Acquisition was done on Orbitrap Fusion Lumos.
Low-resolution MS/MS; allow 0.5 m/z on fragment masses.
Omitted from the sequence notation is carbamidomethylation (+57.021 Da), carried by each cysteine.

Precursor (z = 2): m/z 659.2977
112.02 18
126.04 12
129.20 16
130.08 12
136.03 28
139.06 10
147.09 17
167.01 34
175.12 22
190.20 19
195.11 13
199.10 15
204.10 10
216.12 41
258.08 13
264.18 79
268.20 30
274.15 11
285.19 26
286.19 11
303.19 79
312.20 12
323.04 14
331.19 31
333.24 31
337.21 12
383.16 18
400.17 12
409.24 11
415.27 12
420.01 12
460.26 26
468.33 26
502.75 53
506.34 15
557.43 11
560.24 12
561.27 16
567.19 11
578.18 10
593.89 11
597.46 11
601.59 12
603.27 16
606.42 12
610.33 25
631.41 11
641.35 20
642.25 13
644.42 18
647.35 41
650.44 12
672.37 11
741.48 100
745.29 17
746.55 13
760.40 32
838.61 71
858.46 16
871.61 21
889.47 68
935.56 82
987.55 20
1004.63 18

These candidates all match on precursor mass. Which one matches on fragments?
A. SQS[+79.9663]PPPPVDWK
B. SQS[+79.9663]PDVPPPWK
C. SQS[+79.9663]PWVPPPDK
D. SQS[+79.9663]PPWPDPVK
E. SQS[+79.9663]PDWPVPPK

Which one? A, SQS[+79.9663]PPPPVDWK.

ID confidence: 99%
Peak labels:
ion	m/z
y1-H2O	129.20
y1	147.09
b2-NH3	199.10
b2	216.12
b3-H3PO4	285.19
y2	333.24
b3	383.16
y7++	420.01
y8++	468.33
y9-H3PO4++	502.75
b5-NH3	560.24
parent-H3PO4++	610.33
y5	644.42
parent-H2O++	650.44
y6	741.48
y7	838.61
y8	935.56
y9-H3PO4	1004.63